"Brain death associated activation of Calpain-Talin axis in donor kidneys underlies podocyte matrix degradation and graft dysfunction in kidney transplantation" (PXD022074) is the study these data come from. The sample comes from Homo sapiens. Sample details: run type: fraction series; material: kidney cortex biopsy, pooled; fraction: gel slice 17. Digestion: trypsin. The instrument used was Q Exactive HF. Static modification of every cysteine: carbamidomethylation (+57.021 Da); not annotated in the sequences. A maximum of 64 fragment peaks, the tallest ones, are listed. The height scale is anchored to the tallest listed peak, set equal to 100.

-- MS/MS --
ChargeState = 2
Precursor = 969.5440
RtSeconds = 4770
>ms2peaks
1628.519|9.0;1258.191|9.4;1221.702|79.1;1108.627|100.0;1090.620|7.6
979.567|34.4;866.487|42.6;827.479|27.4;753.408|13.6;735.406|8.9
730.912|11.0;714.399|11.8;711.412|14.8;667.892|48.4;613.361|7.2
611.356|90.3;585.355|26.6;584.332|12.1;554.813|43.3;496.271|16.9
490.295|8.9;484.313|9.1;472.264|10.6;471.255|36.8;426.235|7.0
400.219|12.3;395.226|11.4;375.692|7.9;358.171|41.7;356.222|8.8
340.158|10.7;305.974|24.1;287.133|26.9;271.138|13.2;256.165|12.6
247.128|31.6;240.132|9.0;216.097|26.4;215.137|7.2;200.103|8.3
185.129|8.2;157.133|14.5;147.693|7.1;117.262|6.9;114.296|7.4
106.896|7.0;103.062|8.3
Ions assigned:
157.133  AL-CO internal
185.129  AL internal
200.103  GAA internal
215.137  IT internal
216.097  SGA internal
247.128  y2
256.165  AAL internal
271.138  GAAA internal
287.133  SGAA internal
395.226  b4
484.313  KELI internal
490.295  b9++
496.271  b5
554.813  b10++
611.356  b11++
667.892  b12++
711.412  b13++
730.912  b14-H2O++
735.406  b7-H2O
753.408  b7
866.487  b8
979.567  b9
1090.620  b10-H2O
1108.627  b10
1221.702  b11
Likeliest peptide: [Gln->pyro-Glu]-QAVITKELIEIISGAAALD
Confidence in the match: 99%
PTMs: cyclisation to pyroglutamate on the N-terminus
Elemental formula: C87H148N20O29
Calculated mass: 1937.0721 Da
Error: +0.7 ppm
Share of listed intensity explained: 69%
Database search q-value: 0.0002
Source protein: ATP synthase F(1) complex subunit gamma, mitochondrial (ATP5F1C, P36542)
Position in protein: 280-298
Stretches of unproven order: Q1-I4, K6-E7, G14-A17, L18-D19